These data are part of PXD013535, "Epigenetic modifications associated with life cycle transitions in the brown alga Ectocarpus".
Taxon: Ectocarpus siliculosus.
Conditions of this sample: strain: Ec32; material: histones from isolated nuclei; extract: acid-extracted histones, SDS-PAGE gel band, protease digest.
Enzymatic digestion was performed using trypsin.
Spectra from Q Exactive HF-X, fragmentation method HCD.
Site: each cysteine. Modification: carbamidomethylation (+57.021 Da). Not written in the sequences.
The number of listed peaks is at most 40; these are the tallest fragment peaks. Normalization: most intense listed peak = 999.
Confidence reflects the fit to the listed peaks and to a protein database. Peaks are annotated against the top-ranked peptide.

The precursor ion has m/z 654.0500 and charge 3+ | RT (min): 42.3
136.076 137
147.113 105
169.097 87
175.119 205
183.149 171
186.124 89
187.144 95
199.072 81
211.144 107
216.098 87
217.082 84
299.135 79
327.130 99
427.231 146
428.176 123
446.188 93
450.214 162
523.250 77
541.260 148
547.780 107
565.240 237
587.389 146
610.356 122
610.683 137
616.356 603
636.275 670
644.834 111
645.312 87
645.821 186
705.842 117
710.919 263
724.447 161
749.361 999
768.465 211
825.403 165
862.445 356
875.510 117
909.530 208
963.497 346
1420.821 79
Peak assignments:
y1 +R 175.119
y5 587.389
y6 +H 724.447
y8 +GQ 909.530
y13 1420.821
y13^2 710.919
y17^2 875.510
y18^3 +P 616.356
b2 +LP 211.144
a2 183.149
Proposed sequence: LPGSGKPITTVGQHTVLVR, probability 90%
PTMs: none
Formula: C87H150N26O25
Monoisotopic mass: 1959.1265 Da
Precursor error: +0.8 ppm
Explained intensity: 27%
Backbone bonds with an ion: 7 of 18
Neutral mass: 1959.128 Da
Residues whose order the peaks leave open: G3-K6, P7-V11, G12-Q13, T15-V18